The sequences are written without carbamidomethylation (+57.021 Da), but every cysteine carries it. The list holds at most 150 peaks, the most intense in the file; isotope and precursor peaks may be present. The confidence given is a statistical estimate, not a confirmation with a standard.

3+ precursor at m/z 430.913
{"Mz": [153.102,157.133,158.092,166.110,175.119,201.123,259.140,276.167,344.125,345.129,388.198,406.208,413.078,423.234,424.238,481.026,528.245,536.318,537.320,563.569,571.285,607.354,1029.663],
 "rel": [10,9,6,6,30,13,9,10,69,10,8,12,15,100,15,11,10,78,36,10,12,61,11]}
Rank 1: VKPMDIALFTR (confident, 99%)
Modifications: none
Elemental formula: C59H99N15O15S
Matched intensity: 83%
Protein: Type IV pilus assembly protein PilC (pilC, P22609)
Taxon: Pseudomonas aeruginosa
Observed mass: 1289.717 Da
Residues whose order the peaks leave open: V1-D5
Matched peaks: 158.092 (y1-NH3), 175.119 (y1), 259.140 (y2-NH3), 276.167 (y2), 344.125 (internal-PMD), 345.129 (internal-PMD isotope), 406.208 (y3-NH3), 423.234 (y3), 424.238 (y3 isotope), 528.245 (internal-PMDIA), 536.318 (y4), 537.320 (y4 isotope), 571.285 (b5), 607.354 (y5)

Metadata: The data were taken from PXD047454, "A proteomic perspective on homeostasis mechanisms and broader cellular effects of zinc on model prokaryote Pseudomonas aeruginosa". The sample was sourced from Pseudomonas aeruginosa PAO1. Sample conditions: material: cells; medium: M9 minimal medium; time: 16 h (mid-log phase). The sample was digested using trypsin. The measurements were made on Q Exactive.